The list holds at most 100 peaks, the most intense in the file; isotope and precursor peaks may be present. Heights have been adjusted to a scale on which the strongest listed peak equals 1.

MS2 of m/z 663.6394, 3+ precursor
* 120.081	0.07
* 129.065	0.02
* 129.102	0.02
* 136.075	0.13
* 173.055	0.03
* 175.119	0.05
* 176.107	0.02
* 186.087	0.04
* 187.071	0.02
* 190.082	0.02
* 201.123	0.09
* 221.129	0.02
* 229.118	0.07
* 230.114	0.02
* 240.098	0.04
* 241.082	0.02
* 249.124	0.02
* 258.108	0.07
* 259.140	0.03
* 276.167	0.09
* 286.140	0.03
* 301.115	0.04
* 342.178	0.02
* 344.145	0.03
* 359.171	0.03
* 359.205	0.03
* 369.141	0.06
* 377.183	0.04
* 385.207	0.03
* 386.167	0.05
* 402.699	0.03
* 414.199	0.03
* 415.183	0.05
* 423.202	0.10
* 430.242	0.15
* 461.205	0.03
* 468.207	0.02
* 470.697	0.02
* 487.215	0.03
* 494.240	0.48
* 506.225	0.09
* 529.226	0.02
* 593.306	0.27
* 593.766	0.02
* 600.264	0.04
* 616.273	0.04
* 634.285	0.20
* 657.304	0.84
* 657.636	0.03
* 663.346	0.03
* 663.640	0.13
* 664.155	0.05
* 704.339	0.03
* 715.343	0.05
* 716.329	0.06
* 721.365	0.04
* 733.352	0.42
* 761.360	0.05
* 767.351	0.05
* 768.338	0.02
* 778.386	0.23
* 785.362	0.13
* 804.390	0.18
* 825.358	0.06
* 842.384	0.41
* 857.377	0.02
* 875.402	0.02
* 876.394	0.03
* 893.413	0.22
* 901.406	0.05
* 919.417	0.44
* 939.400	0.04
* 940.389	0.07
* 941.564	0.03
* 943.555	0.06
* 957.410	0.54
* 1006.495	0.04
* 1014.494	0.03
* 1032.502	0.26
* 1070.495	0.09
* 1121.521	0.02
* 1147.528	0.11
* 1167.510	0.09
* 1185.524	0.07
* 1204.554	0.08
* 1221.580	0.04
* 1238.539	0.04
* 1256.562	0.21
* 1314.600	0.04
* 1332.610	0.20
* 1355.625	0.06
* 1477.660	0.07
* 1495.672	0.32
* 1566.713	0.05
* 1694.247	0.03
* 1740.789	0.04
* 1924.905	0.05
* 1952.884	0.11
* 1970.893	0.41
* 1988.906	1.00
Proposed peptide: FTQEQVADIDGQYAM(ox)TR
Assignment confidence: firm, 99%
Other contenders: none found
Mods: oxidation on M15; Formula: C84H129N23O31S; Calculated mass: 1987.8946 Da; Error: +0.9 ppm; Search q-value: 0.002; Neutral mass: 1987.896 Da; Order not shown by the fragments: F1-T2
Explained peaks: immonium F (120.081) | immonium Y (136.075) | internal DG (173.055) | y1 (175.119) | internal GQ (186.087) | internal AD (187.071) | internal DI-CO (201.123) | a2 (221.129) | internal DI (229.118) | internal TQ (230.114) | internal QE-H2O (240.098) | b2 (249.124) | internal QE (258.108) | y2-NH3 (259.140) | y2 (276.167) | internal VAD (286.140) | internal DGQ (301.115) | internal DID (344.145) | b3-H2O (359.171) | y3-CH4SO (359.205) | b3 (377.183) | internal QEQ (386.167) | internal QVAD (414.199) | internal ADID (415.183) | y3 (423.202) | y4-CH4SO (430.242) | y8-NH3^2+ (470.697) | internal TQEQ (487.215) | y4 (494.240) | b4 (506.225) | y5-CH4SO (593.306) | b5-H2O (616.273) | b5 (634.285) | y5 (657.304) | precursor^3+ (663.640) | b6-H2O (715.343) | b6-NH3 (716.329) | y6-CH4SO (721.365) | b6 (733.352) | y6-H2O (767.351) | y6-NH3 (768.338) | y7-CH4SO (778.386) | y6 (785.362) | b7 (804.390) | y7-NH3 (825.358) | y7 (842.384) | y8-CH4SO (893.413) | b8-H2O (901.406) | b8 (919.417) | y8-H2O (939.400) | y8-NH3 (940.389) | y8 (957.410) | y9-CH4SO (1006.495) | b9-H2O (1014.494) | b9 (1032.502) | y9 (1070.495) | y10-CH4SO (1121.521) | b10 (1147.528) | y10-H2O (1167.510) | y10 (1185.524) | b11 (1204.554) | y11-H2O (1238.539) | y11 (1256.562) | b12-H2O (1314.600) | b12 (1332.610) | y12 (1355.625) | b13-H2O (1477.660) | b13 (1495.672) | b14 (1566.713) | y15 (1740.789) | precursor (1988.906)

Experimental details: The biological material was derived from Homo sapiens. The sample: run type: fraction series; strain: SK-N-MC expressing HLA-A*02:01; material: cells; health: Ewing sarcoma; treatment: untreated; extract: HLA class I peptides (bb7.2 immunoprecipitation); fraction: 10. Was there a digestion step? No, the peptides were measured without protease treatment. The instrument was Orbitrap Fusion.